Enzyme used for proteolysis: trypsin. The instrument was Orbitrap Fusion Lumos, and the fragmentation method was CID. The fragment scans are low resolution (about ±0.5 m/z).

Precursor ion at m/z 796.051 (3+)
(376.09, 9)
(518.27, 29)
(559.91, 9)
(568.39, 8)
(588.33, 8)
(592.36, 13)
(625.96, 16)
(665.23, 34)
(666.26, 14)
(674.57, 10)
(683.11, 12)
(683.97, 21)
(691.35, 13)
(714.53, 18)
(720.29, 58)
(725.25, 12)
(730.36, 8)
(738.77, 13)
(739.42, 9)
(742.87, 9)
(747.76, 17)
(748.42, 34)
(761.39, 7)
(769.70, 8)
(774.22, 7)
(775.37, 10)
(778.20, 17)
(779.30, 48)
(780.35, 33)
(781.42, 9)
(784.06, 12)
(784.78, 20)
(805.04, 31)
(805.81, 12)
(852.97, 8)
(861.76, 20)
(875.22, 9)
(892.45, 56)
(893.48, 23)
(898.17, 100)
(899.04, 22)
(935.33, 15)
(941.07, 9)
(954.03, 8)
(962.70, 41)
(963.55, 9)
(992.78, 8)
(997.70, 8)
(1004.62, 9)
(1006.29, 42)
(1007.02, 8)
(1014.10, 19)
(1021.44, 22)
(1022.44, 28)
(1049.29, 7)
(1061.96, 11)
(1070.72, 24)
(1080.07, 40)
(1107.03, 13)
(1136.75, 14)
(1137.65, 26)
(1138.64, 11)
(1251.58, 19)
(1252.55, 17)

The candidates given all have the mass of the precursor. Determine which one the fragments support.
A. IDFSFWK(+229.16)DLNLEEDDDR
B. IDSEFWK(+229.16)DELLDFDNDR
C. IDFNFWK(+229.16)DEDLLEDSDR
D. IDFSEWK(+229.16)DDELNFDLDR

D (IDFSEWK(+229.16)DDELNFDLDR). The counts of b and y ions that match are 10 for A, 12 for B, 6 for C and 22 for D.

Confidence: 0.99
Peak identities: b3 at 376.09, y4 at 518.27, b7 2+ at 568.39, b5 at 592.36, b8 2+ at 625.96, y5 at 665.23, y5 isotope at 666.26, y15 3+ at 720.29, b10-H2O 2+ at 738.77, b10 2+ at 747.76, y6-H2O at 761.39, y6 at 779.30, y11 2+ at 805.04, y7 at 892.45, y7 isotope at 893.48, y12 2+ at 898.17, y13 2+ at 962.70, b14 2+ at 992.78, y14 2+ at 1006.29, y8 at 1021.44, b15 2+ at 1049.29, y10 at 1251.58, y10 isotope at 1252.55